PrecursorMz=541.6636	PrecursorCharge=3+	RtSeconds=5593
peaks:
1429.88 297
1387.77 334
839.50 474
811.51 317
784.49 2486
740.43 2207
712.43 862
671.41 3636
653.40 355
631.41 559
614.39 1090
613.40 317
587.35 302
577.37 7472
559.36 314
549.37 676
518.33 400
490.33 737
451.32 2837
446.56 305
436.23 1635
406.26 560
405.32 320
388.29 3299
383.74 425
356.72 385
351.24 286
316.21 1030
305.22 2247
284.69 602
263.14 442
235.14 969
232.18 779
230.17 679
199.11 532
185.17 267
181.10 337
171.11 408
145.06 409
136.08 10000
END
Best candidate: SGK(+304.21)YVLGYK(+304.21)
Est. probability: 99%
Modifications: a TMTpro tag on K3 and a TMTpro tag on K9; Elemental formula: C64[13C]14H125N13[15N]4O19; Calculated mass: 1621.9689 Da; Precursor error: +0.1 ppm; Bond coverage: 7 of 8; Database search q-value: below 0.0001; Precursor neutral mass: 1621.969 Da
Ions assigned: 451.32 is y1 +K(+304.21), 614.39 is y2 +Y, 671.41 is y3 +G, 784.49 is y4 +L, 145.06 is b2 +SG, 577.37 is b3 +K(+304.21), 740.43 is b4 +Y, 839.50 is b5 +V, 653.40 is y3-H2O, 559.36 is b3-H2O, 549.37 is a3, 712.43 is a4, 811.51 is a5, 171.11 is int(LG), 235.14 is int(YV-CO), 263.14 is int(YV), 490.33 is int(GK(+304.21)), 136.08 is imm. Y, 305.22 is tag ion

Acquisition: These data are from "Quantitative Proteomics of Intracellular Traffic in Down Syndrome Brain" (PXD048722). The sample under study is from Mus musculus. Experimental condition: strain: Ts65Dn x B6C3F1 offspring; material: cerebral cortex synaptic fraction; extract: Triton-insoluble synaptic fraction. The sample was digested using trypsin. The spectra were recorded on Orbitrap Fusion.